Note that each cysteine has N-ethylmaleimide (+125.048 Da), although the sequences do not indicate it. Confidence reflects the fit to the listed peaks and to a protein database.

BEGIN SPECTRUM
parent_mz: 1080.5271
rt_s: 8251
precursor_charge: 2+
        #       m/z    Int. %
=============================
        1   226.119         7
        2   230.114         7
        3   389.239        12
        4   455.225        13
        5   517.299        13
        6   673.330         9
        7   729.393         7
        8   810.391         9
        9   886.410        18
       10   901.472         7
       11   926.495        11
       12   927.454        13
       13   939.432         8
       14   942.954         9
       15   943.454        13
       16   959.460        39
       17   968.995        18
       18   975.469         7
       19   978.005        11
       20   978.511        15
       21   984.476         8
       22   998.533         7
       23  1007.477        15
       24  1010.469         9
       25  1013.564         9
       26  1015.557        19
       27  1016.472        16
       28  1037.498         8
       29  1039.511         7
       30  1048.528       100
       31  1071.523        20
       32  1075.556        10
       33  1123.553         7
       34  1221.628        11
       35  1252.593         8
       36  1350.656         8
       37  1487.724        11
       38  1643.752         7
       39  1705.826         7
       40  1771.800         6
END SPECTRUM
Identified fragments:
m/z 389.24: y3 +LEK
m/z 517.30: y4 +Q
m/z 1037.50: y8
m/z 1221.63: y10 +AI
m/z 1350.66: y11 +E
m/z 1487.72: y12 +H
m/z 1705.83: y14 +AF
m/z 959.46: y16++ +PD
m/z 1016.47: y17++ +N
m/z 455.23: b4
m/z 673.33: b6 +AF
m/z 810.39: b7 +H
m/z 939.43: b8 +E
m/z 1010.47: b9 +A
m/z 1123.55: b10 +I
m/z 1252.59: b11 +E
m/z 1643.75: b14 +M[+15.9949]ML
m/z 1771.80: b15 +Q
m/z 886.41: b15++
m/z 942.95: b16++ +L
m/z 1007.48: b17++ +E
m/z 927.45: y16-CH4SO++
m/z 984.48: y17-CH4SO++
m/z 226.12: b2-NH3
m/z 1048.53: p-CH4SO++
m/z 1071.52: p-H2O++
m/z 943.45: b16++ M+1
Likeliest peptide: KNPDAFHEAIEM[+15.9949]MLQLEK (0.65) / KNPDAFHEAIEMM[+15.9949]LQLEK (0.35)
Species: Drosophila melanogaster

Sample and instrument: Sample origin: Drosophila melanogaster. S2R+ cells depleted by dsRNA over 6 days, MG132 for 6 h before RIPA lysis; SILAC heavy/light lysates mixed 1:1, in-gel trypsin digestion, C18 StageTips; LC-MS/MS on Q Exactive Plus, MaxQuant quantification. Conditions of this sample: strain: S2R+; material: cells; silac mix: Hakai knockdown (heavy) vs lacZ control knockdown (light), forward. The protease here was trypsin. Run on Q Exactive Plus, fragmented with HCD.